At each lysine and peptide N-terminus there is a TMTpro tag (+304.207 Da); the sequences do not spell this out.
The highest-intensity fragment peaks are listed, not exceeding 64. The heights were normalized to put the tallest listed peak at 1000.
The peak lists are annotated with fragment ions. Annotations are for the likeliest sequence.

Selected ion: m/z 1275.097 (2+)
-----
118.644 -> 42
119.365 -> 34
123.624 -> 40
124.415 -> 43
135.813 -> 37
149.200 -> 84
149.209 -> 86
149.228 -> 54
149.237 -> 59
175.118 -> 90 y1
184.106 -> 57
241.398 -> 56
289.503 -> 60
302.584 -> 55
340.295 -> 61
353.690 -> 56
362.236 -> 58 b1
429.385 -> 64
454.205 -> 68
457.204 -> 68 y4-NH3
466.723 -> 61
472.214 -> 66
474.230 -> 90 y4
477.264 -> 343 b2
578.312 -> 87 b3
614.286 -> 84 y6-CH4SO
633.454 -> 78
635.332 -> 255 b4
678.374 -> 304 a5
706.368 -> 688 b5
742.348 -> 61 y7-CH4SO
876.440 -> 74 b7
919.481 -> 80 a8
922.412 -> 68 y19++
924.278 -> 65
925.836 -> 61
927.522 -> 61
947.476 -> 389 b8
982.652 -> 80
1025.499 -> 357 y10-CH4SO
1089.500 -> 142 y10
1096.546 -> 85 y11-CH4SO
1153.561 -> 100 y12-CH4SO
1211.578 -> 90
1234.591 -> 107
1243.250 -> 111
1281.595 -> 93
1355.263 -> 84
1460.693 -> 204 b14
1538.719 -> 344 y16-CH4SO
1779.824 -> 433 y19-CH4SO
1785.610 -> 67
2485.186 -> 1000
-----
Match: GDTGAP(+15.99)GAP(+15.99)GSQGAP(+15.99)GLQGM(+15.99)P(+15.99)GER
Certainty: toss-up

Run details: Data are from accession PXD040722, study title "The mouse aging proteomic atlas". Sample species: Mus musculus. Conditions of this sample: strain: C57BL/6J; genotype: wild type; mixed in run: ages 6, 15, 24 and 30 months. The sample was digested using trypsin. Analysis was carried out on Orbitrap Fusion Lumos.